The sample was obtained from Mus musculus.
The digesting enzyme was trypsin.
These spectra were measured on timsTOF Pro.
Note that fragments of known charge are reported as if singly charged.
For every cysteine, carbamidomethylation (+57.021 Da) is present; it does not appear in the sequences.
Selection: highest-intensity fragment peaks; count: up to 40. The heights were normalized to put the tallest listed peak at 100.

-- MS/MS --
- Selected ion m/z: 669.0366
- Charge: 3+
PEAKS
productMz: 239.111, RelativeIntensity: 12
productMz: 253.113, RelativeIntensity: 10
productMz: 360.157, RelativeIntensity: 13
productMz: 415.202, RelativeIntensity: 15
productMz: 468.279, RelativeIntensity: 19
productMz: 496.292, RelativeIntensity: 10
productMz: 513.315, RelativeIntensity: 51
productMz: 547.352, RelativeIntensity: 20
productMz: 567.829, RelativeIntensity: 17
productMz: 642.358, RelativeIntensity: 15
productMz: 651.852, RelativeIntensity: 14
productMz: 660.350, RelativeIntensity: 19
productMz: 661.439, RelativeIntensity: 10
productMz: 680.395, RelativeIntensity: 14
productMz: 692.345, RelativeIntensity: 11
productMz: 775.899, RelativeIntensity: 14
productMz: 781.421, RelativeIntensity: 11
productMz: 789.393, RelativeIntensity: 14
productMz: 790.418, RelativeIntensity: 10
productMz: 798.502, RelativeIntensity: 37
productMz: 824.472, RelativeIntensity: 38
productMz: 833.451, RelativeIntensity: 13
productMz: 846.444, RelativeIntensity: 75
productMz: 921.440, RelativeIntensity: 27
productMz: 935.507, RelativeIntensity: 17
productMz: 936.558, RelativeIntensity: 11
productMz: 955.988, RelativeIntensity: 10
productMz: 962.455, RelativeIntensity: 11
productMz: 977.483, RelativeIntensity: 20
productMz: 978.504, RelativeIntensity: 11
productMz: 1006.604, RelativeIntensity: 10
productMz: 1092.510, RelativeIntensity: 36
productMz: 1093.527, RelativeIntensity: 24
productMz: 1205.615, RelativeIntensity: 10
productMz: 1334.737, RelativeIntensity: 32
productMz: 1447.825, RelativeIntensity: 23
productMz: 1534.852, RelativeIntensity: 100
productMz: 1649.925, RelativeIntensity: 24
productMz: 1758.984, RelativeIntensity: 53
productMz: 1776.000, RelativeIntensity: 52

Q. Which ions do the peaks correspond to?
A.
m/z 661.439: y5
m/z 798.502: y6 +H
m/z 468.279: y7 2+ +H
m/z 1006.604: y8 +A
m/z 567.829: y9 2+ +Q
m/z 1334.737: y11 +AE
m/z 1447.825: y12 +L
m/z 1534.852: y13 +S
m/z 824.472: y14 2+ +L
m/z 1776.000: y15 +Q
m/z 1758.984: y15-NH3

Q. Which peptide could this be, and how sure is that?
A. TQQLSLAEQAHHILFLR - 99%

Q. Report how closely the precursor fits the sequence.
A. theoretical_mz=669.0374; error=-1.3 ppm.

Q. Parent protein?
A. Antigen peptide transporter 1 (Tap1, P21958), residues 676 to 692.

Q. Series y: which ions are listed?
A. y5, y6, y7, y8, y9, y11, y12, y13, y14 and y15.